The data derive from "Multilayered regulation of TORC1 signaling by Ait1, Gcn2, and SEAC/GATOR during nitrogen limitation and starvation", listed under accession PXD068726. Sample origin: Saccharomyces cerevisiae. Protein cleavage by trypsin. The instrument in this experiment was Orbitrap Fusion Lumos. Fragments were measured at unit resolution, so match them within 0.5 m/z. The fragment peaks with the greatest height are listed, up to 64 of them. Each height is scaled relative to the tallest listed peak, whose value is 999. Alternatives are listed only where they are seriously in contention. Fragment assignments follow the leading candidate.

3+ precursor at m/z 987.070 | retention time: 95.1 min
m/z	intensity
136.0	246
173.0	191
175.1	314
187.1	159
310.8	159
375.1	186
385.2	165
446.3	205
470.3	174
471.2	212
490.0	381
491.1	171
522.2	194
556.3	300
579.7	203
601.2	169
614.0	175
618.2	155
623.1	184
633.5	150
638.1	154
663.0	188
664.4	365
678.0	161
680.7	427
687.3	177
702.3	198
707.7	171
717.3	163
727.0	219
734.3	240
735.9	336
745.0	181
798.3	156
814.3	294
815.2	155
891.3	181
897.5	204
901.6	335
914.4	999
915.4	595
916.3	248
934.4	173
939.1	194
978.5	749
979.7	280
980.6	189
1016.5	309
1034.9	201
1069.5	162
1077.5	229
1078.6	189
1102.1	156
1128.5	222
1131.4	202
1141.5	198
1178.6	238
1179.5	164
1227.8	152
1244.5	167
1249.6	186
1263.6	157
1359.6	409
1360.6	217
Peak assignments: 175.1 = y1 +R | 375.1 = y3 +EA | 618.2 = y5 +NE | 717.3 = y6 +V | 814.3 = y7 +P | 1016.5 = y9 +DS | 1131.4 = y10 +D | 1359.6 = y12 +PM | 901.6 = y16++ | 1128.5 = y20++ | 798.3 = y21+++ +H | 522.2 = b9++ | 579.7 = b10++ +D | 601.2 = y5-NH3 | 978.5 = y18-H2O++ | 815.2 = y7 isotope | 1360.6 = y12 isotope
ID: ESVHNHS(+79.97)DGDDVDIPMDDSPVNEEAR 55% or ES(+79.97)VHNHSDGDDVDIPMDDSPVNEEAR 45%
Source protein: Serine/arginine (SR)-type shuttling mRNA binding protein HRB1 (HRB1, P38922)
Residues: 337-362
Taxon: Saccharomyces cerevisiae
Precursor neutral mass: 2958.188 Da